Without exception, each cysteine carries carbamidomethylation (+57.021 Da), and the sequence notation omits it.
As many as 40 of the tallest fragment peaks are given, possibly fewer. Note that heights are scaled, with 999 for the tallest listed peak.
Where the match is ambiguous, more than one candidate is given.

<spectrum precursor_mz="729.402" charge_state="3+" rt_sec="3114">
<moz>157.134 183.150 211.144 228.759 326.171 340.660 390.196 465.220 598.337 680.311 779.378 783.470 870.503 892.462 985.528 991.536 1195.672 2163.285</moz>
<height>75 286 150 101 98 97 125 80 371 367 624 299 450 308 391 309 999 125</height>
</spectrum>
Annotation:
y(7) 783.470
y(8) 870.503
y(9) 985.528
y(11) 1195.672
y(11)++ 598.337
b(4) 465.220
b(6) 680.311
b(6)++ 340.660
b(7) 779.378
b(7)++ 390.196
b(8) 892.462
b(9) 991.536
int. PL-CO 183.150
int. PL 211.144
int. PLD 326.171
Ranked matches:
#1 HAQQSQVLVPLDSPGIEIVR, high
Mods: none
Elemental formula: C96H160N28O30
Calculated monoisotopic mass: 2185.1855 Da
Intensity explained: 94%
Backbone bonds with an ion: 8 of 19
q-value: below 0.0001
Protein's organism: Caulobacter vibrioides
Order not shown by the fragments: H1-Q4, S5-Q6, P10-L11, P14-R20

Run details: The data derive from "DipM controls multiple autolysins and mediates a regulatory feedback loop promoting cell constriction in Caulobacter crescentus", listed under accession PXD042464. The sample was taken from Caulobacter vibrioides. Sample details: strain: NA1000 derivative; material: cells; extract: anti-FLAG co-immunoprecipitation after formaldehyde crosslinking. Digestion protease: trypsin. Instrument and fragmentation method: Q Exactive Plus, HCD.